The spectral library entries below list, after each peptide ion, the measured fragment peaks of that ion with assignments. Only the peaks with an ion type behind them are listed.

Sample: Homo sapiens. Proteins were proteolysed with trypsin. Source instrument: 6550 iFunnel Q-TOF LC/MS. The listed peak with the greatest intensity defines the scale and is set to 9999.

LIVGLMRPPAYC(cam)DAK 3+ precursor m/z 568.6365
<pre>
104.052 / 288 immonium M;
147.112 / 630 y1;
199.179 / 6630 a2;
200.140 / 239 y2-H2O;
218.148 / 1250 y2;
227.175 / 3396 b2;
270.180 / 264 int IVG;
333.173 / 362 y3;
493.204 / 208 y4;
539.264 / 639 y9 2+;
604.779 / 570 y10 2+;
661.317 / 461 y11 2+;
689.833 / 2463 y12 2+;
730.864 / 337 y13-NH3 2+;
739.365 / 9999 y13 2+;
783.480 / 435 b7;
795.908 / 583 y14 2+;
1378.642 / 236 y12
</pre>
Est. probability: 99%